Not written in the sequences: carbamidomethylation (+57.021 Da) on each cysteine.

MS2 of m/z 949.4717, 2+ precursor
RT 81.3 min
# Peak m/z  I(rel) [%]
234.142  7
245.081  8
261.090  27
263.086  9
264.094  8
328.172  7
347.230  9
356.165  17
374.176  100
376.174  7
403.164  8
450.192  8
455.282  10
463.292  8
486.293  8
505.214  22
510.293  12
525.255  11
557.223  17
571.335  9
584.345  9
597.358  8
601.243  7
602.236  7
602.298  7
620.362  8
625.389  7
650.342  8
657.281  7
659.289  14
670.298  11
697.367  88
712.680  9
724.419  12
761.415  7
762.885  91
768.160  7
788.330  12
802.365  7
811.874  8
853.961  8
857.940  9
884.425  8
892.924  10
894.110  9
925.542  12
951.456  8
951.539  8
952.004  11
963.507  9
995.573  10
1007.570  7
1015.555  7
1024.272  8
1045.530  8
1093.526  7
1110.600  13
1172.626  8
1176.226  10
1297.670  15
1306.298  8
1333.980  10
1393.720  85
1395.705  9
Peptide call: EMIMPGEDASLTLYLSK, high
Monoisotopic mass: 1896.9213 Da
Precursor error: +4.0 ppm
Matched intensity: 57%
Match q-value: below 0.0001
Observed mass: 1896.929 Da
Peak assignments:
- 234.142: y2
- 261.090: b2
- 347.230: y3
- 356.165: b3-H2O
- 374.176: b3
- 376.174: internal-MIM
- 505.214: b4
- 510.293: y4
- 557.223: internal-PGEDAS
- 659.289: b6
- 697.367: y13 2+
- 724.419: y6
- 762.885: y14 2+
- 788.330: b7
- 995.573: y9
- 1110.600: y10
- 1393.720: y13

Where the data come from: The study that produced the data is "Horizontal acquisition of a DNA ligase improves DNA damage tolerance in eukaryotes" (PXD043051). Species sampled: Adineta vaga. Recorded for this sample: material: whole animal soluble protein extract. The protein sample was treated with trypsin for digestion. Instrument | timsTOF Pro.